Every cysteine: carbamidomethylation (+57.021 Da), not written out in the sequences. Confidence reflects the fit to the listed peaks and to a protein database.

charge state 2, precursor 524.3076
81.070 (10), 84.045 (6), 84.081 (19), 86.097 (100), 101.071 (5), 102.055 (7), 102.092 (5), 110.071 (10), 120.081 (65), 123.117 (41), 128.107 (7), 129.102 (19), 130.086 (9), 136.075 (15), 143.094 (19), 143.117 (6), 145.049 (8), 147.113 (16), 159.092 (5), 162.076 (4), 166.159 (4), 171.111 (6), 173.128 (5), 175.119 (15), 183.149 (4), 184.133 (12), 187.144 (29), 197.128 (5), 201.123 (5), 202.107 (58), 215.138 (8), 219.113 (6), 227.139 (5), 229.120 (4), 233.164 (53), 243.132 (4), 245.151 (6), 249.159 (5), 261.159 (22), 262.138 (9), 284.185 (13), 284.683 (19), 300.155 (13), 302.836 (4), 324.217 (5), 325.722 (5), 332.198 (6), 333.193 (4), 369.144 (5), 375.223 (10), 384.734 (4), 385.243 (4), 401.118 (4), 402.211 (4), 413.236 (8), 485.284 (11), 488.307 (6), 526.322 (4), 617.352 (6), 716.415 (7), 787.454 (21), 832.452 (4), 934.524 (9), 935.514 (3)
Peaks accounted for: 147.113 y1 | 262.138 y2 | 375.223 y3 | 488.307 y4 | 617.352 y5 | 716.415 y6 | 787.454 y7 | 934.524 y8 | 261.159 b2 | 332.198 b3 | 129.102 y1-H2O | 130.086 y1-NH3 | 233.164 a2 | 143.117 int(AV-CO) | 171.111 int(AV) | 201.123 int(VE-CO) | 215.138 int(EI-CO) | 219.113 int(FA) | 229.120 int(VE) | 243.132 int(EI) | 300.155 int(AVE) | 413.236 int(AVEI) | 84.045 immonium E-H2O | 84.081 immonium K-NH3 | 86.097 immonium L/I | 102.055 immonium E | 120.081 immonium F
Matches:
* IFAVEILDK | 0.99
Chemical formula: C50H82N10O14; Mass error: -0.5 ppm; Intensity explained: 55%; Backbone bonds with an ion: 8 of 8; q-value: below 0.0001; Protein: Tudor domain-containing protein 7 (Tdrd7, Q8K1H1); Taxon: Mus musculus

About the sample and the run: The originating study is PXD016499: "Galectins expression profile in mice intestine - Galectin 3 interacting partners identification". Organism: Mus musculus. Recorded for this sample: strain: C57BL/6; material: jejunum enterocytes. Digestion enzyme: trypsin. Acquired with HCD fragmentation.